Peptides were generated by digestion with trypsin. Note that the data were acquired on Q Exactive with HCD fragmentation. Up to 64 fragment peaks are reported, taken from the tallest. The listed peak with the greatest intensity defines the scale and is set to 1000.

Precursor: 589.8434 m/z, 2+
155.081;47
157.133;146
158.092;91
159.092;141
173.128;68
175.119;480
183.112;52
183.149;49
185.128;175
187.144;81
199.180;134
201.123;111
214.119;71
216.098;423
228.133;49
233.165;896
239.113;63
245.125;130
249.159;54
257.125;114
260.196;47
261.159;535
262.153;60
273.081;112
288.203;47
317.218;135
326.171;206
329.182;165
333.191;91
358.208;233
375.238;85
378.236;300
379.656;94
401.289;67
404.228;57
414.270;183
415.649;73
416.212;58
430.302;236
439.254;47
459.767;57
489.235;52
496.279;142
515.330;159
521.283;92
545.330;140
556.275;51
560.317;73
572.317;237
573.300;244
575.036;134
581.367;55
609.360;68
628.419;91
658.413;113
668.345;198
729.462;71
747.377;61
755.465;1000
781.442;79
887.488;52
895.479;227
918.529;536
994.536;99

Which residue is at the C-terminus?
Lysine, K.

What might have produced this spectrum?
- FLYPLDIGIK - very strong, 99%

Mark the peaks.
233.165 a2; 260.196 y2; 261.159 b2; 317.218 y3; 326.171 int. PLD; 378.236 y7^2; 430.302 y4; 439.254 int. PLDI; 459.767 y8^2; 489.235 int. YPLD; 496.279 int. PLDIG; 545.330 y5; 609.360 int. PLDIGI; 658.413 y6; 755.465 y7; 918.529 y8

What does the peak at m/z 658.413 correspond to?
What appears at m/z 658.413 is y6, namely the last 6 residues (LDIGIK), charge 1+.

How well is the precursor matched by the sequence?
Theory gives m/z 589.8446; the error is then -2.1 ppm.

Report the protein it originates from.
Formate--tetrahydrofolate ligase (LOC104227962, A0A1U7WVD5, Nicotiana sylvestris), residues 476 to 485 (shared; other genes: 3).